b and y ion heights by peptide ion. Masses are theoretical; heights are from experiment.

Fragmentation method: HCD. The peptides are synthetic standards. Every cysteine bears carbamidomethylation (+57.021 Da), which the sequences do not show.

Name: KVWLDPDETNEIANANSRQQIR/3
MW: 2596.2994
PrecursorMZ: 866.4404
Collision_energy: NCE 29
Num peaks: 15
175.119 3 y(1)
228.171 5 b(2)
414.250 4 b(3)
527.334 5 b(4)
635.852 3 y(11)++
642.361 14 b(5)
807.919 4 y(14)++
872.440 15 y(15)++
929.954 3 y(16)++
978.480 100 y(17)++
1027.500 4 b(18)++
1035.994 33 y(18)++
1092.536 18 y(19)++
1185.575 30 y(20)++
1235.109 9 y(21)++

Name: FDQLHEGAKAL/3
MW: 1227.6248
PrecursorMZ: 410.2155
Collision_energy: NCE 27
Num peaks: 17
132.102 15 y(1)
203.139 21 y(2)
263.103 15 b(2)
321.156 3 b(5)++
331.234 6 y(3)
363.201 20 y(7)++
391.161 6 b(3)
402.271 2 y(4)
419.743 14 y(8)++
459.293 10 y(5)
483.772 18 y(9)++
541.285 100 y(10)++
549.272 3 b(10)++
588.335 10 y(6)
725.394 17 y(7)
838.478 5 y(8)
898.405 2 b(8)

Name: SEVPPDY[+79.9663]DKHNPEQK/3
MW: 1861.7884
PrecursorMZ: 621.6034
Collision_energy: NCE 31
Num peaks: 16
147.113 1 y(1)
217.082 61 b(2)
275.171 4 y(2)
316.150 8 b(3)
376.688 2 y(6)++
440.735 2 y(7)++
501.267 10 y(4)
615.310 4 y(5)
619.764 2 y(9)++
677.277 3 y(10)++
725.804 34 y(11)++
752.369 3 y(6)
774.330 100 y(12)++
823.864 4 y(13)++
880.464 2 y(7)
1450.600 2 y(11)

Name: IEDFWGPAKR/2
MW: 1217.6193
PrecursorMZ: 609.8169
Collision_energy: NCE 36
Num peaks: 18
175.119 26 y(1)
243.134 28 b(2)
303.214 3 y(2)
357.706 7 y(6)++
358.161 46 b(3)
374.251 2 y(3)
431.240 7 y(7)++
471.304 26 y(4)
488.754 6 y(8)++
505.229 2 b(4)
528.325 100 y(5)
553.275 6 y(9)++
691.309 2 b(5)
714.405 67 y(6)
748.330 2 b(6)
861.473 35 y(7)
976.500 55 y(8)
1105.542 22 y(9)

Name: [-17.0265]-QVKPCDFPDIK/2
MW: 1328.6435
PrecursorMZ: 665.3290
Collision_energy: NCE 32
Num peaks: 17
147.113 46 y(1)
260.197 100 y(2)
339.203 7 b(3)
375.224 6 y(3)
436.255 7 b(4)
472.277 30 y(4)
496.231 15 y(8)++
560.279 8 y(9)++
596.286 7 b(5)
619.345 27 y(5)
711.313 24 b(6)
734.372 8 y(6)
858.381 21 b(7)
894.403 9 y(7)
991.455 89 y(8)
1070.461 70 b(9)
1183.545 7 b(10)